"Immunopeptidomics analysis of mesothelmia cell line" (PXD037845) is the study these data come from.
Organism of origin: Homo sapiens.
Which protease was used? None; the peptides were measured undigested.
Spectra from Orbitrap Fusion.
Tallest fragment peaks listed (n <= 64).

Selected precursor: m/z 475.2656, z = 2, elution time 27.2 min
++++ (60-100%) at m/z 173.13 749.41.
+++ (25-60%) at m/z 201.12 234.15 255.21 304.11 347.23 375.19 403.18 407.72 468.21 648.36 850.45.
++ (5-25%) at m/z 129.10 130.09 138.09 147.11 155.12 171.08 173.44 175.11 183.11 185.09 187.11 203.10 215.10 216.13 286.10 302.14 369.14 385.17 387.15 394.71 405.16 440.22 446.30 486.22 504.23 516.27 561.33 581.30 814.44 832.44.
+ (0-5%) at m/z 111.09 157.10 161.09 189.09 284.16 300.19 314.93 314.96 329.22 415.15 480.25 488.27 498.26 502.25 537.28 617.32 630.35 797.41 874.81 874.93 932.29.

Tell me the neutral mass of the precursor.
It comes to 948.517 Da, via (m/z − 1.00728) × 2.

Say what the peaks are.
y1-H2O at 129.10; y1-NH3 at 130.09; y1 at 147.11; internal TS-CO at 161.09; internal TS-H2O at 171.08; a2 at 173.13; internal TT-CO at 175.11; b2-H2O at 183.11; internal TT-H2O at 185.09; internal DV-CO at 187.11; internal TS at 189.09; b2 at 201.12; internal TT at 203.10; internal DV at 215.10; y2-H2O at 216.13; y2 at 234.15; b3-H2O at 284.16; internal TSD-H2O at 286.10; internal VIS at 300.19; internal SDV at 302.14; internal TSD at 304.11; y3-H2O at 329.22; y3 at 347.23; internal TSDV at 403.18; internal TTSD at 405.16; y4 at 446.30; b5-H2O at 486.22; b5 at 504.23; y5 at 561.33; y6-H2O at 630.35; y6 at 648.36; y7 at 749.41; y8-H2O at 832.44; y8 at 850.45

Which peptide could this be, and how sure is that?
VTTSDVISK
How sure: 99%
Also possible: n/a

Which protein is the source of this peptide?
Centrosomal protein of 152 kDa (CEP152, O94986), residues 798 to 806.

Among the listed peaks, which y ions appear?
y1, y2, y3, y4, y5, y6, y7 and y8.